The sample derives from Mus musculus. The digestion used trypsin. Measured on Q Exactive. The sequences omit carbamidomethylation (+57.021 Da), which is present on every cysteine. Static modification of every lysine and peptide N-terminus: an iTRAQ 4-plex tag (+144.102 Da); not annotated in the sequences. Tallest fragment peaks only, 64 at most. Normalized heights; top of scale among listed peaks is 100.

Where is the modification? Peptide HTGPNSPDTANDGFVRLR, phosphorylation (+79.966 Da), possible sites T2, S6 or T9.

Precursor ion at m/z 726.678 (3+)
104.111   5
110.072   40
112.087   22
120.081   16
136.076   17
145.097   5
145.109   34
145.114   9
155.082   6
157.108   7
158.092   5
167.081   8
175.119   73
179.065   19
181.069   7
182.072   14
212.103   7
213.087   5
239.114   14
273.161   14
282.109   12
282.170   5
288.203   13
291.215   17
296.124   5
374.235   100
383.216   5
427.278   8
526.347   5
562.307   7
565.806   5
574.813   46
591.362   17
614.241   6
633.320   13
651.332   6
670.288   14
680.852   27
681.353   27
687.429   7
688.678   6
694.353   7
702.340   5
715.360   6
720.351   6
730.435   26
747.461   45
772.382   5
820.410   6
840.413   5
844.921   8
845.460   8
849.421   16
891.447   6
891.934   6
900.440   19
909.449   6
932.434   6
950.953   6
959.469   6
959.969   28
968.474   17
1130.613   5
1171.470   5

Site: S6. Peptide: HTGPNS[Phospho]PDTANDGFVRLR. Placement on S6 fits y10²⁺ at 574.813 and y12²⁺ at 680.852; placement on T9 does not. The observation of b2 at 383.216 and b5 at 651.332 is consistent with S6 and inconsistent with T2.

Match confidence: 98%
Interpreted peaks: y1 = 175.119 | y2 = 288.203 | y6 = 747.461 | y6²⁺ = 374.235 | y10²⁺ = 574.813 | y12²⁺ = 680.852 | b1 = 282.170 | b2 = 383.216 | b5 = 651.332 | y1-H2O = 157.108 | y1-NH3 = 158.092 | y3-NH3 = 427.278 | y4-NH3 = 526.347 | y6-NH3 = 730.435 | y7-NH3 = 845.460 | y10-H2O = 1130.613 | y10-H2O²⁺ = 565.806 | y13-H3PO4²⁺ = 715.360 | y14-H3PO4²⁺ = 772.382 | y16-H3PO4²⁺ = 849.421 | b5-H2O = 633.320 | b6-H3PO4 = 720.351 | b8-H3PO4 = 932.434 | GP internal = 155.082 | PN internal = 212.103 | PD internal = 213.087 | PDTAND internal = 614.241 | immonium H = 110.072 | immonium R-NH3 = 112.087 | immonium F = 120.081 | whole tag = 145.109 | y12²⁺ M+1 = 681.353